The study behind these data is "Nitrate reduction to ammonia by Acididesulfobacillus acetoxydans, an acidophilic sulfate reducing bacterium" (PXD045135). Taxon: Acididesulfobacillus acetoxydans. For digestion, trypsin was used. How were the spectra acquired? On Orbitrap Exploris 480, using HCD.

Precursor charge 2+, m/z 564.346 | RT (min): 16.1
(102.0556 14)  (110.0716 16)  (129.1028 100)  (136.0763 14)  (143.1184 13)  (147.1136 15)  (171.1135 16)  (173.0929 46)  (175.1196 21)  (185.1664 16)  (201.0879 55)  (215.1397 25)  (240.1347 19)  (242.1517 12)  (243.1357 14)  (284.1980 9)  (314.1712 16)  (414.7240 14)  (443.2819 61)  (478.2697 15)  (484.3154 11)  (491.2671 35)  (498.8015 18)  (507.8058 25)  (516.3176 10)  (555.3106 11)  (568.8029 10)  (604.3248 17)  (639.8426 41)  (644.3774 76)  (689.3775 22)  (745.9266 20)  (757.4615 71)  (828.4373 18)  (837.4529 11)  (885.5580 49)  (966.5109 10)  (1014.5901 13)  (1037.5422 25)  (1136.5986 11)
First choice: IEKIQEVLR - near certain
Modifications: none; Molecular formula: C50H90N14O15; Calculated monoisotopic mass: 1126.6710 Da; Explained intensity: 40%; Cleavages seen: 6 of 8; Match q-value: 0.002; Species: Acididesulfobacillus acetoxydans; Observed mass: 1126.677 Da; Residues whose order the peaks leave open: E6-L8
Assignments:
imm E 102.06
y1 175.12
a2 215.14
int(IQ) 242.15
b2 243.14
y7++ 443.28
b4 484.32
y8-H2O++ 498.80
y8++ 507.81
y4 516.32
y5 644.38
y6 757.46
y7 885.56
Likely also present: AELVAAVAEKTDMSKK, 3+, precursor 564.31. Ions: y1 147.11, b2 201.09, b3 314.17, y7 837.45, y9 1037.54, y10 1136.60